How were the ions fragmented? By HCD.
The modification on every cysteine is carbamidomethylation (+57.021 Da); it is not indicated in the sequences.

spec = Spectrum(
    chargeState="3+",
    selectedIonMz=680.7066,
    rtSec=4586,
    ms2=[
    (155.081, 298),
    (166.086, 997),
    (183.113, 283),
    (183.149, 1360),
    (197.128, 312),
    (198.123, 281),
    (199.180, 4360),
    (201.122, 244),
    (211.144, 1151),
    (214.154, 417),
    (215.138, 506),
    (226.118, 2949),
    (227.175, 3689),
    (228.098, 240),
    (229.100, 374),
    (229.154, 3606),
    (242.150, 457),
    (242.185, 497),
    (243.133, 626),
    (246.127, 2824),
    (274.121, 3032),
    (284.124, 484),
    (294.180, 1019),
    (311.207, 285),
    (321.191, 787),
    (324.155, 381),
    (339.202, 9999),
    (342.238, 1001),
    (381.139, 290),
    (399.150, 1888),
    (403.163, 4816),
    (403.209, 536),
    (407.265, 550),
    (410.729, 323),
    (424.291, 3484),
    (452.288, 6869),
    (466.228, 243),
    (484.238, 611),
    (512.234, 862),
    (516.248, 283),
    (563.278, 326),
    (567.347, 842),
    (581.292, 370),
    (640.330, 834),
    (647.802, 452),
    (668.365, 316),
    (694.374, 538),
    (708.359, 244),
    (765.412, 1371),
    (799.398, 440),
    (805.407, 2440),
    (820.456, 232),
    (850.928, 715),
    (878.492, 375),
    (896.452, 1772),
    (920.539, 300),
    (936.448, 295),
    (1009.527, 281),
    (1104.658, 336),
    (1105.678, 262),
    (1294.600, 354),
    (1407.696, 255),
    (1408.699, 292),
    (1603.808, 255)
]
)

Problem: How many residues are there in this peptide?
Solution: It has 18 residues.

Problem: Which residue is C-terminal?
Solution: F, phenylalanine.

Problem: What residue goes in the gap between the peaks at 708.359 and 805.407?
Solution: The distance between the peaks is 97.048, which fits the residue mass of proline (P), 97.053.

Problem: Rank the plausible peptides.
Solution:
1. IILPPEKELAMPGEDLKF	0.99

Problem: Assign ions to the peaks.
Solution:
| m/z | ion |
|---|---|
| 166.09 | y1 |
| 199.18 | a2 |
| 227.18 | b2 |
| 284.12 | int PGE |
| 294.18 | y2 |
| 324.16 | int PPE |
| 399.15 | int PGED |
| 403.21 | y7^2 |
| 407.27 | y3 |
| 484.24 | int PEKE |
| 512.23 | int PGEDL |
| 581.29 | int PPEKE |
| 640.33 | int PGEDLK |
| 694.37 | int PPEKEL |
| 708.36 | y6 |
| 805.41 | y7 |
| 850.93 | y15^2 |
| 920.54 | b8 |
| 936.45 | y8 |
| 1104.66 | b10 |
| 1603.81 | y14 |

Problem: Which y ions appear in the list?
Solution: y1, y2, y3, y6, y7, y8, y14 and y15.

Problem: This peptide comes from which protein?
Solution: Elongation factor Tu, mitochondrial (TUFM, P49411), residues 392 to 409.